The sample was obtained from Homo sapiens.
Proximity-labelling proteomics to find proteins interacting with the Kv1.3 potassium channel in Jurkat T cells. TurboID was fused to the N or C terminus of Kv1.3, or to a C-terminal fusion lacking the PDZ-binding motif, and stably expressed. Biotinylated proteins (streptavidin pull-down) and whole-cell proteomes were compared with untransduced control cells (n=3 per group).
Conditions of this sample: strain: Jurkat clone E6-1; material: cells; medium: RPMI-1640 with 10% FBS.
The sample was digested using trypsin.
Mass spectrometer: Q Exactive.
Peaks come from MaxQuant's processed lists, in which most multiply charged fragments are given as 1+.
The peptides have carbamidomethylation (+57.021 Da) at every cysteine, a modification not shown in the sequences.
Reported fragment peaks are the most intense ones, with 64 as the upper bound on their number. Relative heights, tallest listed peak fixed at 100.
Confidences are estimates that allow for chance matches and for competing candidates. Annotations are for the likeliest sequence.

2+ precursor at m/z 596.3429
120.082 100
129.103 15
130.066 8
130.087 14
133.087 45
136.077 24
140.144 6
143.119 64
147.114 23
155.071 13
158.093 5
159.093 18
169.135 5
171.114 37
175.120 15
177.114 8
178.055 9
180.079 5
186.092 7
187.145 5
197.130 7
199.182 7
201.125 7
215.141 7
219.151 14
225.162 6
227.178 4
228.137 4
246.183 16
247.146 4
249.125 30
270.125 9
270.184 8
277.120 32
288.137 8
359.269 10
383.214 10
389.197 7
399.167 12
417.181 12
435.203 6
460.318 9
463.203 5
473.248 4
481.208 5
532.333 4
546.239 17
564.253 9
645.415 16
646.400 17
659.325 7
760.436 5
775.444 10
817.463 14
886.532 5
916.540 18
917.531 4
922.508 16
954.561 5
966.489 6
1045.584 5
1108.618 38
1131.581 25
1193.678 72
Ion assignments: y1 +K (147.114); y2 +V (246.183); y3 +I (359.269); y4 +T (460.318); y5 +W (646.400); y6 +E (775.444); y7 +F (922.508); b2 +GL (171.114); b3 +V (270.184); b9 (1045.584); y1-H2O (129.103); y1-NH3 (130.087); a2 (143.119); int EWT-H2O (399.167); int EWT (417.181); int FEW (463.203); int FEWT (564.253); immonium F (120.082); immonium W (159.093)
Peptide matches:
  GLVFEWTIVK: near certain
Modifications: none; Calculated monoisotopic mass: 1190.6699 Da; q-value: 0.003; Protein's organism: Homo sapiens; Neutral mass: 1190.671 Da